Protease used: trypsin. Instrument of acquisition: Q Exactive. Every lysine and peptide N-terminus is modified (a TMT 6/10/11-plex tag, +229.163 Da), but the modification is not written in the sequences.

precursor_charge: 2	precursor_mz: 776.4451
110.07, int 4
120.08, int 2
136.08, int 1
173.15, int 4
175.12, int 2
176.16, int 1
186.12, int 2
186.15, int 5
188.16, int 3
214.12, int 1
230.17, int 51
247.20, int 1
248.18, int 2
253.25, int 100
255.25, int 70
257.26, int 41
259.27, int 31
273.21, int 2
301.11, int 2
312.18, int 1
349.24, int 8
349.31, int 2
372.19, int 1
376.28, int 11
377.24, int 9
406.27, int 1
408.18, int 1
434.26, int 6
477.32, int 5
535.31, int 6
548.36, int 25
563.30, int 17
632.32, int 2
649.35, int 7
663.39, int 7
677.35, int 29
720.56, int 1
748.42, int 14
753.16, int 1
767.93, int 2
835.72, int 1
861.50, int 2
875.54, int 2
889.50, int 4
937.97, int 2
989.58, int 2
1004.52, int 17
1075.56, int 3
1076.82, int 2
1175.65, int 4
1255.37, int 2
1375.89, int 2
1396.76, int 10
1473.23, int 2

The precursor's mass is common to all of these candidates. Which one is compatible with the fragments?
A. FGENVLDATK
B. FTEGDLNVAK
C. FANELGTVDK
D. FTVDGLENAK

Option A, FGENVLDATK. The matched b and y ions number 14 for A, 3 for B, 3 for C and 3 for D.

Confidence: very high
Ion assignments: 120.08 Imm-F; 230.17 cleaved tag; 301.11 internal-GEN; 349.24 a_1; 376.28 y_1; 377.24 b_1; 406.27 a_2; 434.26 b_2; 477.32 y_2; 535.31 a_3; 548.36 y_3; 563.30 b_3; 649.35 a_4; 663.39 y_4; 677.35 b_4; 767.93 precursor-17^2; 861.50 a_6; 875.54 y_6; 889.50 b_6; 989.58 y_7; 1004.52 b_7; 1075.56 b_8; 1175.65 y_9